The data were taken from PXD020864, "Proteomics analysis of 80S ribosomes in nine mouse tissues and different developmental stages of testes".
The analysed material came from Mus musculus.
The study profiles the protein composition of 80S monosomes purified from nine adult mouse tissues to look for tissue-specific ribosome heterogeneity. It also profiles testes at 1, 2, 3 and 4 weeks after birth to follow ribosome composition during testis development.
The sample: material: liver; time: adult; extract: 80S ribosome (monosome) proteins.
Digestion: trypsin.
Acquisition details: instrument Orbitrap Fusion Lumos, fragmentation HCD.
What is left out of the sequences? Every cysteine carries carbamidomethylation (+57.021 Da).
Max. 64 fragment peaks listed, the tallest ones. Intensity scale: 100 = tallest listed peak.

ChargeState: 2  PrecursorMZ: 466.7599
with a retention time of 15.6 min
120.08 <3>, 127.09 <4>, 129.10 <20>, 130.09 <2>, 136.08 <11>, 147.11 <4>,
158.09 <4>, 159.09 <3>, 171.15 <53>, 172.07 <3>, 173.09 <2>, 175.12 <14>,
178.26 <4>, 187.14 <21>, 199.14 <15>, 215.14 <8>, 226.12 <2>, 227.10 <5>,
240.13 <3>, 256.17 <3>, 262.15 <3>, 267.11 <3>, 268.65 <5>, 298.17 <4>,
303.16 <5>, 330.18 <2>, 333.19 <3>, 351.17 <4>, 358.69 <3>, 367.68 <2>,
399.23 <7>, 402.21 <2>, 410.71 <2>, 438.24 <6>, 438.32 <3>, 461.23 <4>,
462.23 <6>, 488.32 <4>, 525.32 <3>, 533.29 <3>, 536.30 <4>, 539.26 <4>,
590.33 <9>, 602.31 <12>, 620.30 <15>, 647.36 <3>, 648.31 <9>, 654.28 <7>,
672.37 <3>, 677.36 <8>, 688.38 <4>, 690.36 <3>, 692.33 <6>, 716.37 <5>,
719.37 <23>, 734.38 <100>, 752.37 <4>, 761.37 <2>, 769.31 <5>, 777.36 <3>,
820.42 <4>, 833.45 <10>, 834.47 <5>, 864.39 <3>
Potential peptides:
- VVGSGSALSR (prob. 99%)
Modified residues: none | Formula: C38H69N13O14 | Monoisotopic mass: 931.5087 Da | Intensity explained: 45% | Cleavages seen: 6 of 9 | Residues the ladder does not order: G5-L8
Fragment annotation:
y8+: 734.38
a2+: 171.15
b2+: 199.14
y1+: 175.12
y9+: 833.45
y6+: 590.33
y7+: 677.36
y8-H2O+: 716.37
y1-NH3+: 158.09
y2+: 262.15
y8-H2O++: 358.69
b3+: 256.17
y7-H2O++: 330.18